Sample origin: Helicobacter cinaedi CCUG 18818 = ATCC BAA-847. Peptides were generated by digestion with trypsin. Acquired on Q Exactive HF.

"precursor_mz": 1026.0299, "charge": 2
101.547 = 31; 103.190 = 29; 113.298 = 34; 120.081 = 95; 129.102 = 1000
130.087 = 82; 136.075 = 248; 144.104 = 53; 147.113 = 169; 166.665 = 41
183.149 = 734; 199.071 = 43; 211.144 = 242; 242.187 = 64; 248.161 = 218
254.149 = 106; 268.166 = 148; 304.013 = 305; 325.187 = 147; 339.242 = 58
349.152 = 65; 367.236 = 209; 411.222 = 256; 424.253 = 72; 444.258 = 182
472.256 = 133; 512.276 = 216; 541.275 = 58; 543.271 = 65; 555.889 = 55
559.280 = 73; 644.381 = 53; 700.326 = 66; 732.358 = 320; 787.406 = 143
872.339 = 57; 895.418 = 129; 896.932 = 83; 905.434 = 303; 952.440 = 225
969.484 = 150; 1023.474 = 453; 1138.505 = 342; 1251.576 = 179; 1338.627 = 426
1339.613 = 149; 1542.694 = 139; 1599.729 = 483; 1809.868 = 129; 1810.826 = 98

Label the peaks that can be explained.
147.113: y1; 248.161: y2; 411.222: y3; 512.276: y4; 732.358: y6; 895.418: y7; 952.440: y8; 1023.474: y9; 1138.505: y10; 1251.576: y11; 1338.627: y12; 1542.694: y14; 1599.729: y15; 1809.868: y17; 905.434: y17²⁺; 969.484: y18²⁺; 242.187: b2; 339.242: b3; 129.102: y1-H2O; 130.087: y1-NH3; 896.932: y17-NH3²⁺; 183.149: int. PI-CO; 211.144: int. PI; 268.166: int. PIG; 325.187: int. PIGG; 349.152: int. GGFS; 472.256: int. PIGGF; 120.081: imm F; 136.075: imm Y

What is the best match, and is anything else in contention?
* IKPIGGFSLDAGYGYTYTK (firm, 99%)

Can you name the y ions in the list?
y1, y2, y3, y4, y6, y7, y8, y9, y10, y11, y12, y14, y15, y17 and y18.

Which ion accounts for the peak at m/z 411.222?
m/z 411.222 is y3: the last 3 residues (YTK), charge 1+.

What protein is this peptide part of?
Ferric enterobactin uptake receptor (HCBAA847_0042, A0AAI8QFV4), residues 581 to 599 (other genes whose proteins hold it: 1).